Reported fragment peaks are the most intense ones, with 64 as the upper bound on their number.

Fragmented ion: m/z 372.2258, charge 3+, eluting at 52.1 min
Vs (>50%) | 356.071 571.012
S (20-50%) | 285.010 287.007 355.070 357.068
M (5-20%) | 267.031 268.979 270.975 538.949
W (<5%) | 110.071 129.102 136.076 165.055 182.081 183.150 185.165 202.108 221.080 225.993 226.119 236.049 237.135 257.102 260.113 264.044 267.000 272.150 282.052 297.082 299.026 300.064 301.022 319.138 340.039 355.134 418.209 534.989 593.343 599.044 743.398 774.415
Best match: KVLDKIVHY
Confidence: very likely
Runners-up: none found
Share of listed intensity explained: 3%
Bonds covered: 4 of 8
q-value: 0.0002
Measured neutral mass: 1113.656 Da
Stretches of unproven order: K1-L3, D4-I6
Labelled peaks: y1 = 182.081, y2 = 319.138, y3 = 418.209, y6 = 774.415, imm H = 110.071, imm Y = 136.076

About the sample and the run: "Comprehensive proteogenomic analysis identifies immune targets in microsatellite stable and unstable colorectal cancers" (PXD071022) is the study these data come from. Organism: Homo sapiens. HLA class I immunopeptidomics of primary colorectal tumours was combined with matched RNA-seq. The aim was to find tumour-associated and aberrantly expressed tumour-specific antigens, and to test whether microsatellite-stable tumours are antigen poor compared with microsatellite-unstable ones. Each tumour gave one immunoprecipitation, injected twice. Protease treatment was omitted before the peptides were measured. Tandem mass spectra were obtained on Orbitrap Ascend.